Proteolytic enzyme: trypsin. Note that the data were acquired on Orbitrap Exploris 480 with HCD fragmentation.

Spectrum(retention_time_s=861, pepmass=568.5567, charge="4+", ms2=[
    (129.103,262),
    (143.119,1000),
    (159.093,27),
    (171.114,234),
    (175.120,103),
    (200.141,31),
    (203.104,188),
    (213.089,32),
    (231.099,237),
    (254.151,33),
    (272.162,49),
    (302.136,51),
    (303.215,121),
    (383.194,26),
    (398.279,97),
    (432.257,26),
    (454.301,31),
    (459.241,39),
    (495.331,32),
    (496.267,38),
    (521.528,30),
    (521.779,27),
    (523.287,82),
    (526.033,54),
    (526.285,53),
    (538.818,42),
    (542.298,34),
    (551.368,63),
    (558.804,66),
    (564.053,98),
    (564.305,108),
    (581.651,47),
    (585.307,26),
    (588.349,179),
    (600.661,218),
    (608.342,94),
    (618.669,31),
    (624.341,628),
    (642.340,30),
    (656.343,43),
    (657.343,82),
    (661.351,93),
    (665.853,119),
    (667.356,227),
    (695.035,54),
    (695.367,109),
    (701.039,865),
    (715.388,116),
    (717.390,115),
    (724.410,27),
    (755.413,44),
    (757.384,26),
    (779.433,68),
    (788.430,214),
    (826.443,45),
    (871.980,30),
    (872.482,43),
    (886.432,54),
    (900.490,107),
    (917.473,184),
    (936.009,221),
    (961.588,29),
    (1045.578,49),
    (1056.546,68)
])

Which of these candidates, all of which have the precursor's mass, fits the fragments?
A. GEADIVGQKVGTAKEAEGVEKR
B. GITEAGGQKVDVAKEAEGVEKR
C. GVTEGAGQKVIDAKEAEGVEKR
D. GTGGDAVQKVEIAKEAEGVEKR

Answer: B
Looking at matched b and y ions, we get 11 for A, 26 for B, 11 for C and 11 for D.

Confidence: almost certain, 99%
Fragment matches: [(175.120, "y1+"), (303.215, "y2+"), (432.257, "y3+"), (588.349, "y5+"), (717.390, "y6+"), (788.430, "y7+"), (917.473, "y8+"), (459.241, "y8++"), (1045.578, "y9+"), (523.287, "y9++"), (558.804, "y10++"), (608.342, "y11++"), (665.853, "y12++"), (715.388, "y13++"), (779.433, "y14++"), (871.980, "y16++"), (581.651, "y16+++"), (900.490, "y17++"), (600.661, "y17+++"), (936.009, "y18++"), (624.341, "y18+++"), (667.356, "y19+++"), (701.039, "y20+++"), (526.033, "y20++++"), (171.114, "b2+"), (272.162, "b3+"), (1056.546, "b11+"), (657.343, "y12-NH3++"), (254.151, "b3-H2O+"), (383.194, "b4-H2O+"), (143.119, "a2+"), (564.053, "precursor-H2O++++"), (564.305, "precursor-NH3++++"), (200.141, "internal AK"), (203.104, "internal TE-CO"), (213.089, "internal TE-H2O"), (231.099, "internal TE"), (302.136, "internal TEA"), (526.285, "y20++++ M+1"), (872.482, "y16++ M+1")]